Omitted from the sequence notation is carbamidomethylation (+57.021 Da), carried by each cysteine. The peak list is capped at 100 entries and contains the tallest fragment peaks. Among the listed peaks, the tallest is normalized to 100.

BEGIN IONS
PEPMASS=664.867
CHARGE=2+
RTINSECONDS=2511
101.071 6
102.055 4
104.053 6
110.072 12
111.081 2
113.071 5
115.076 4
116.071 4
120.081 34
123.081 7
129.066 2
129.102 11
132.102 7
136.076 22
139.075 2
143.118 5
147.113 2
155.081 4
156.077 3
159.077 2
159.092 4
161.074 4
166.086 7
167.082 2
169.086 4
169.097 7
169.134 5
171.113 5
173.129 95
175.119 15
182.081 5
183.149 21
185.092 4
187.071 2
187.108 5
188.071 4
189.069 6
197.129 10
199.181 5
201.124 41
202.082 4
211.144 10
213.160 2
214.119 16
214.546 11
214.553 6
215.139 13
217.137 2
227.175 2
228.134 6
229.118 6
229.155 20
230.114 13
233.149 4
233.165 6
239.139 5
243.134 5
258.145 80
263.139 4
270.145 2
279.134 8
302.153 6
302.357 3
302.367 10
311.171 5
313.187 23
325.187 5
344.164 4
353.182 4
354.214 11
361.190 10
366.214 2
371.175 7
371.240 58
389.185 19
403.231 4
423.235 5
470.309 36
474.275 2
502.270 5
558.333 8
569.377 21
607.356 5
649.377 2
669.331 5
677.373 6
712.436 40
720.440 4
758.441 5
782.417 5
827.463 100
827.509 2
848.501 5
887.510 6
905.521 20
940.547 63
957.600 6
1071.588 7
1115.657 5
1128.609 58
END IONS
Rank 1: SLGMIDEVVPIR 99%
Modifications: none | Elemental formula: C58H101N15O18S | Theoretical neutral mass: 1327.7170 Da | Bond coverage: 6 of 11 | Protein's organism: Legionella pneumophila | Neutral mass: 1327.719 Da | Order not fixed by the main ion series: S1-L2, E7-I11
Peak assignments:
- 102.055: immonium E
- 104.053: immonium M
- 143.118: int. LG-CO
- 161.074: int. GM-CO
- 169.134: int. VP-CO
- 171.113: int. LG
- 173.129: a2
- 175.119: y1
- 183.149: int. PI-CO
- 189.069: int. GM
- 197.129: int. VP
- 201.124: b2
- 211.144: int. PI
- 229.118: int. ID
- 258.145: b3
- 302.153: int. LGM
- 361.190: a4
- 371.175: b4-H2O
- 389.185: b4
- 474.275: a5
- 502.270: b5
- 712.436: y6
- 827.463: y7
- 940.547: y8
- 1071.588: y9
- 1128.609: y10

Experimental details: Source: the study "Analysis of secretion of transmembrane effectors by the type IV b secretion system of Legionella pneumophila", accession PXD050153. Sample source (organism): Legionella pneumophila. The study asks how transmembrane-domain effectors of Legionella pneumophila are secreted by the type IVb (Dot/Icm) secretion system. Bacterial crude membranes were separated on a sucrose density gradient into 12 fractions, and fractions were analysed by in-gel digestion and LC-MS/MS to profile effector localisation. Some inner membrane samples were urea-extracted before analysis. Digestion was done with trypsin. Acquisition details: instrument Q Exactive, fragmentation HCD.